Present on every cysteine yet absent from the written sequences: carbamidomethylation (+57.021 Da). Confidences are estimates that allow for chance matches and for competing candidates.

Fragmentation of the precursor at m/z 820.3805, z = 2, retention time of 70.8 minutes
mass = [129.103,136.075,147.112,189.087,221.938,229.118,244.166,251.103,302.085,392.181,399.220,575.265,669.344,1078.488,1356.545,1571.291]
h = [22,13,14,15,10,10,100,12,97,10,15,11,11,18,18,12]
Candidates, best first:
1. LGIDYFNNQESDPK: good, 90%
Mods: none; Mass error: -3.7 ppm; Matched intensity: 60%; Backbone bonds with an ion: 6 of 13; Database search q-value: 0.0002; Neutral mass: 1638.746 Da; Residues the ladder does not order: L1-I3, F6-Q9, E10-D12
Peak assignments: {"147.11": "y(1)", "244.17": "y(2)", "575.27": "y(5)", "1078.49": "y(9)", "1356.55": "y(11)", "399.22": "b(4)", "129.10": "y(1)-H2O", "229.12": "int(ID)", "392.18": "int(IDY)", "136.08": "immonium Y"}

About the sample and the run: Sample species: Arabidopsis thaliana. Proteins were cut into peptides with trypsin. Peptides were fragmented with HCD and the spectra were recorded on Q Exactive HF.